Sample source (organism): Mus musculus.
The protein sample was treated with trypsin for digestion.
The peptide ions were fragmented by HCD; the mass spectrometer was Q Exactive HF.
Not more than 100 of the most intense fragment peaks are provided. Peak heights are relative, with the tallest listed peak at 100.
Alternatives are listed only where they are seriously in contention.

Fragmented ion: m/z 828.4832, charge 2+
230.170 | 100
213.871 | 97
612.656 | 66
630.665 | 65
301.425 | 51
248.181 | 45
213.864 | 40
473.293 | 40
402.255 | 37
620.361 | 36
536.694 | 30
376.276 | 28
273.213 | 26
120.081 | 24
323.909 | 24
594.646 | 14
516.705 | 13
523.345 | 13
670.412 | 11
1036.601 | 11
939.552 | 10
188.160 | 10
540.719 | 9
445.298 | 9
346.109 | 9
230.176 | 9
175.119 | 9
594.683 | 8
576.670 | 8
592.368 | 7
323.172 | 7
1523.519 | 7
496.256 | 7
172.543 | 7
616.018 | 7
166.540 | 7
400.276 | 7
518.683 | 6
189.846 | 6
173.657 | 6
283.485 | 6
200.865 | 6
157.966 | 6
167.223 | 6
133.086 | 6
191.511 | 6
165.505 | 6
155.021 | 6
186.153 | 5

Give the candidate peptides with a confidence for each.
[TMT6plex]-ATAFPPATFFK[TMT6plex] (confidence 99%)

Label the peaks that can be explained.
120.081	Imm-F
230.170	cleaved tag
273.213	a(1)
376.276	y(1)
402.255	b(2)
445.298	a(3)
473.293	b(3)
523.345	y(2)
592.368	a(4)
620.361	b(4)
670.412	y(3)
939.552	y(6)
1036.601	y(7)

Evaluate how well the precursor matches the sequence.
The calculated m/z comes out at 828.4817, for an error of +1.8 ppm.